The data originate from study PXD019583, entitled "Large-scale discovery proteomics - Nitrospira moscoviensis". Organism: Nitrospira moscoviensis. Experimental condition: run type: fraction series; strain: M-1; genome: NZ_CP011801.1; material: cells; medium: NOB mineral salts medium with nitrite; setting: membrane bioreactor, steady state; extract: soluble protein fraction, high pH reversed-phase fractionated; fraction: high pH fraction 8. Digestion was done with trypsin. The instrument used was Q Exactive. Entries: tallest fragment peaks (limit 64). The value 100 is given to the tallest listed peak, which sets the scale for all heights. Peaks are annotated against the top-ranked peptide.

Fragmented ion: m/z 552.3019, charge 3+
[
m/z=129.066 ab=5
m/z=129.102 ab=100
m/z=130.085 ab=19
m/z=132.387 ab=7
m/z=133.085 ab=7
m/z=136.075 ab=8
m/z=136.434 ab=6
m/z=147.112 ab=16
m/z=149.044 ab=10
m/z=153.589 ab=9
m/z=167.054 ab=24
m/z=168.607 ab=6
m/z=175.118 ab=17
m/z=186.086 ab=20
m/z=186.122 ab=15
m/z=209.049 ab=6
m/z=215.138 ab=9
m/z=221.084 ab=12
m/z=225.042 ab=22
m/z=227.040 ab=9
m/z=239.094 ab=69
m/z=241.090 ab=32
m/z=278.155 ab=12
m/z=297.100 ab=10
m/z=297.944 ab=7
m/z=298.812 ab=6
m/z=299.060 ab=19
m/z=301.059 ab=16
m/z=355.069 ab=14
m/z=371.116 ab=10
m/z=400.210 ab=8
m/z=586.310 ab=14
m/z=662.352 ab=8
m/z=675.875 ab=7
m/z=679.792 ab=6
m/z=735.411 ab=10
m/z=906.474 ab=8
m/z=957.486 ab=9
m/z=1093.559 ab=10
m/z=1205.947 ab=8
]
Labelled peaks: y(1)-H2O 129.102; y(1)-NH3 130.085; y(1) 147.112; b(2) 186.122; y(2) 278.155; y(7) 2+ 400.210; y(11) 2+ 586.310; y(6) 662.352; y(9) 957.486
Peptide matches: {"GKGQLTLTGHLGDVMK": "90%"}
PTMs: none
Elemental formula: C71H123N21O22S
Calculated monoisotopic mass: 1653.8872 Da
Precursor error: -2.0 ppm
Bond coverage: 7 of 15
Measured neutral mass: 1653.884 Da